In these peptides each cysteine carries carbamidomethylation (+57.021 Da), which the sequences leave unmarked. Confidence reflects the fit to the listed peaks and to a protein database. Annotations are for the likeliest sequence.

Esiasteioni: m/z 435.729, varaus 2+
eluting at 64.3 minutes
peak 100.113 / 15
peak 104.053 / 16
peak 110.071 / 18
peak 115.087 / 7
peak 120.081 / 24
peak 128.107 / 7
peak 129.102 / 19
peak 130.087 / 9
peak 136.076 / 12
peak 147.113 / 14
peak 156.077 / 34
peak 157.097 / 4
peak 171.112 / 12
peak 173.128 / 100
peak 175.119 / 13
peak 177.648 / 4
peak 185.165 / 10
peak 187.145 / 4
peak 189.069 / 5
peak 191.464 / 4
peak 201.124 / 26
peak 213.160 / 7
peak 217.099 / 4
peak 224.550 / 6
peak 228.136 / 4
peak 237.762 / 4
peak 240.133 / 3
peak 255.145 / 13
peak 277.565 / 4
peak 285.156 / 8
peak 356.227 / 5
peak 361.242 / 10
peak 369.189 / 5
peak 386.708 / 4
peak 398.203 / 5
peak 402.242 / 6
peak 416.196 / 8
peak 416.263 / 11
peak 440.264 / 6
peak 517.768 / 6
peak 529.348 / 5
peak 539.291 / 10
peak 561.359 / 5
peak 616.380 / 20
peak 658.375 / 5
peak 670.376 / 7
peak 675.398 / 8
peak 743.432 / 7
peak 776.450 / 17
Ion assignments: 156.077 (y1) | 255.145 (y2) | 369.189 (y3) | 539.291 (y5) | 201.124 (b2) | 173.128 (a2) | 285.156 (internal GLN) | 416.196 (internal MGLN) | 104.053 (immonium M) | 110.071 (immonium H)
Interpretation: SLMGLNVH (high)
Modified residues: none | Calculated mass: 869.4429 Da | Matched intensity: 43% | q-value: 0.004 | Protein match: WW domain-containing protein (CHLRE_10g421950v5, A0A2K3D995) | Organism: Chlamydomonas reinhardtii

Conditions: Sample from Chlamydomonas reinhardtii. Experimental condition: strain: 21gr (CC-1690, mt+); genotype: wild type; material: cilia. The digest was prepared with trypsin. Run on Q Exactive HF, fragmented with HCD.